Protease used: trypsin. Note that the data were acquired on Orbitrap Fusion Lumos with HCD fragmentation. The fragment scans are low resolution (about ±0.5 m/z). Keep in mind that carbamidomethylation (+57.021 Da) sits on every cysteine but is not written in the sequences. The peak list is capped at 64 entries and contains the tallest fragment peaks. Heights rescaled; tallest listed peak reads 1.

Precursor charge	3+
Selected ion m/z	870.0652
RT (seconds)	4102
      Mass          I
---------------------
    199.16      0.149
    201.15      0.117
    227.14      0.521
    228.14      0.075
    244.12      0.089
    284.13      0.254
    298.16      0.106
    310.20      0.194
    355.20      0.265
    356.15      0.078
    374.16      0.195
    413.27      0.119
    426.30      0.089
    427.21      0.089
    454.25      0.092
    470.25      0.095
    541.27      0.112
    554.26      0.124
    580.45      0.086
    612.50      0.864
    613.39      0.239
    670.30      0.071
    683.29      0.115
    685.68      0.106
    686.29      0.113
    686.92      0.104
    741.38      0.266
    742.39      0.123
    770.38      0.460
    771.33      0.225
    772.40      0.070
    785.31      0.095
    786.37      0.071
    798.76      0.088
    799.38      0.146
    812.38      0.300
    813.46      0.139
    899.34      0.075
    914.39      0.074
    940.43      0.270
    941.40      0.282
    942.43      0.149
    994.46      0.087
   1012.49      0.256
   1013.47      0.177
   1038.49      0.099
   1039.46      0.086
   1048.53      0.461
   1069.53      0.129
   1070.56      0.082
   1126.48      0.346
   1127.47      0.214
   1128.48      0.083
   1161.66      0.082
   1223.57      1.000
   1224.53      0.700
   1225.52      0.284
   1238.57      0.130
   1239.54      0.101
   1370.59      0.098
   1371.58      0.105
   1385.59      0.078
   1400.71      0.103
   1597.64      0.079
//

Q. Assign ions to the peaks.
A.
1223.57  y11
612.50  y11^2+
1224.53  y11 13C
770.38  y6
1126.48  y10
812.38  b8
941.40  b9
940.43  y8
741.38  b7
1012.49  b10
771.33  y6 13C
1127.47  y10 13C
310.20  y2
1013.47  b10 13C
942.43  b9 13C
813.46  b8 13C
1238.57  b12
1069.53  y9
554.26  y4
742.39  b7 13C
201.15  b2
683.29  y5
686.29  y12^2+
298.16  b3
1371.58  y12 13C
1239.54  b12 13C
1370.59  y12
798.76  y14^2+
994.46  b10-H2O
1070.56  y9 13C
1385.59  b13
899.34  y16^2+
670.30  b6

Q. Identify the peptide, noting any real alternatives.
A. LSPEWGAAEAPEFPGEAVSEDEYK
Assignment confidence: 99%

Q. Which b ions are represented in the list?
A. b2, b3, b6, b7, b8, b9, b10, b12 and b13.

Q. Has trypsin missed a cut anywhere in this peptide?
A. None were missed.

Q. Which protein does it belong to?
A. Obscurin (OBSCN, Q5VST9), residues 5668 to 5691.